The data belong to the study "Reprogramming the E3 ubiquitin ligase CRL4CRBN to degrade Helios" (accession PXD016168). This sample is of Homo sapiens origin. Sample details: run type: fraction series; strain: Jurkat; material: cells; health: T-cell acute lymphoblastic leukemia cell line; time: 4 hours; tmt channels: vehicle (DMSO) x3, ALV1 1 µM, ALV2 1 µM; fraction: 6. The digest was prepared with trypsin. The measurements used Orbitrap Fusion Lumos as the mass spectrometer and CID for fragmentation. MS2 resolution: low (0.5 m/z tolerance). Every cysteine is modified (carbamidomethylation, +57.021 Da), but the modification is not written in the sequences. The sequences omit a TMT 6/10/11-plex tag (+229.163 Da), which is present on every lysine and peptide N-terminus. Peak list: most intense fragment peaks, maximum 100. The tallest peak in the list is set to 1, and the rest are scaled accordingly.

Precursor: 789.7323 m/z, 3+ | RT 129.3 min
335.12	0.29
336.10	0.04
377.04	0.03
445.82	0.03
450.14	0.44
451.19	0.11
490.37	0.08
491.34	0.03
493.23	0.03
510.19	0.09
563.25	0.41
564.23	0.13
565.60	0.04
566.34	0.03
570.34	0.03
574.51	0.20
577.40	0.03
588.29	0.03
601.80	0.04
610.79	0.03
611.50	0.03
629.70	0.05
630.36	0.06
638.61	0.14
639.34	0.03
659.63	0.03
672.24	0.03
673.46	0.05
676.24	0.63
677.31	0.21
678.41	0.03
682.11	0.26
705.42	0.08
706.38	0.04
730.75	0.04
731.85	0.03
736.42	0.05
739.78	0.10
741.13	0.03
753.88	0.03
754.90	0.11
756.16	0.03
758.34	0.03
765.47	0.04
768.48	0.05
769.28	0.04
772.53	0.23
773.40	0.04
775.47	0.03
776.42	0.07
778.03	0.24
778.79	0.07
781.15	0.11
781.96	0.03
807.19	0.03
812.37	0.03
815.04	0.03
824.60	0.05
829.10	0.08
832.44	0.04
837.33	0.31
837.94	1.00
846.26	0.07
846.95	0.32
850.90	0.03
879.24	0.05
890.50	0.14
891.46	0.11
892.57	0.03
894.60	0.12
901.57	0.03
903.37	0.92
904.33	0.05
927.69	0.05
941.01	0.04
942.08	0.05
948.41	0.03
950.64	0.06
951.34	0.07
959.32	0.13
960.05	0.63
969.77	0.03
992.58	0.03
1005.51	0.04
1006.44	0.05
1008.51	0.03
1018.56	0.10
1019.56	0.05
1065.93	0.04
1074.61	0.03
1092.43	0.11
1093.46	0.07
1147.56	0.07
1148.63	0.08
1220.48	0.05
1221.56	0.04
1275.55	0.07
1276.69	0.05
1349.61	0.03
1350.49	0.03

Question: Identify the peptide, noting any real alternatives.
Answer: FLSQANQEQSDTILLDCR (99%)

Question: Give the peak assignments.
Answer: 335.12: y2 | 450.14: y3 | 451.19: y3 isotope | 490.37: b2 | 491.34: b2 isotope | 563.25: y4 | 564.23: y4 isotope | 574.51: b8++ | 577.40: b3 | 610.79: y10++ | 638.61: b9++ | 676.24: y5 | 677.31: y5 isotope | 682.11: b10++ | 705.42: b4 | 706.38: b4 isotope | 739.78: y12++ or b11++ | 776.42: b5 | 781.15: b12-H2O++ | 837.33: b13-H2O++ | 890.50: y7 or b6 | 903.37: b14++ | 959.32: b15++ | 1005.51: y8 | 1018.56: b7 | 1019.56: b7 isotope | 1092.43: y9 | 1093.46: y9 isotope | 1147.56: b8 | 1220.48: y10 | 1221.56: y10 isotope | 1275.55: b9 | 1276.69: b9 isotope | 1349.61: y11 | 1350.49: y11 isotope

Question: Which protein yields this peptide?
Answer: Thiosulfate sulfurtransferase/rhodanese-like domain-containing protein 2 (TSTD2, Q5T7W7), residues 294 to 311.